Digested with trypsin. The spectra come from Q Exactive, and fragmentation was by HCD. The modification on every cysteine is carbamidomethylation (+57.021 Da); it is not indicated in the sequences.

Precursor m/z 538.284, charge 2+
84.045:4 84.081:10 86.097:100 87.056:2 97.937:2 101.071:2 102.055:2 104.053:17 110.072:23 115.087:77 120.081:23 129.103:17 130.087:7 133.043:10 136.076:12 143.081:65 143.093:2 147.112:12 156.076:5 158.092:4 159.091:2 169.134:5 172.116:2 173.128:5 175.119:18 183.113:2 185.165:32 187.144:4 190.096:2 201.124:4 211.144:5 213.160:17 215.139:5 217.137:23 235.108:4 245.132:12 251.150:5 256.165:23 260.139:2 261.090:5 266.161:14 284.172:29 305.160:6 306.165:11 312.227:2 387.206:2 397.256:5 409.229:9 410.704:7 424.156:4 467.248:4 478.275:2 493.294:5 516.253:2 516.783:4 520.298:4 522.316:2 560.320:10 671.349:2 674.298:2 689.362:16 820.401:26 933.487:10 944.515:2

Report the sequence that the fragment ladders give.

A neutral mass of 1074.553 Da follows from the precursor at m/z 538.284 with charge 2+.

y series read C-terminus first; origin at water plus a proton (19.018):
y1 147.112: +128.094 = K
y2 284.172: +137.060 = H
y3 397.256: +113.084 = L/I
y4 560.320: +163.064 = Y
y5 689.362: +129.042 = E
y6 820.401: +131.039 = M
y7 933.487: +113.086 = L/I
Remaining mass between the last y ion and MH+: 142.07 = a mass that would fit A + A

b ions read from the N-terminal end; the starting point is a proton (1.007):
b(n) 143.081: +142.074 = a mass that would fit A + A
b(n) 256.165: +113.084 = L/I
b(n) 387.206: +131.041 = M
b(n) 516.253: +129.047 = E

These steps get as far as [142.074]LMEYLHK, leaving the gaps open. Each L may be isoleucine.

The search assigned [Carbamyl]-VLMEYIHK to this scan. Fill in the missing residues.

[Carbamyl]-V accounts for the 142.074 gap (calc. 142.074).
Whole peptide: calculated 1074.553 Da, measured 1074.553.

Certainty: very likely, 90%
Ion assignments:
ion	m/z
Imm-L/I	86.097
a1	115.087
b1	143.081
y2	284.172
y6	820.401
b2	256.165
int. LM-28	217.137
Imm-H	110.072
Imm-M	104.053
y1-18	129.103
y5	689.362
y2-18	266.161
int. LM	245.132
Imm-Y	136.076
y1	147.112
y7	933.487
Imm-K-17	84.081
y4	560.320
y1-17	130.087
y6(2+)	410.704
int. ME	261.090
int. IH	251.150
y3	397.256
y7(2+)	467.248
Imm-E-18	84.045
int. MEY	424.156
Imm-E	102.055
b3	387.206
y5-18	671.349
b4	516.253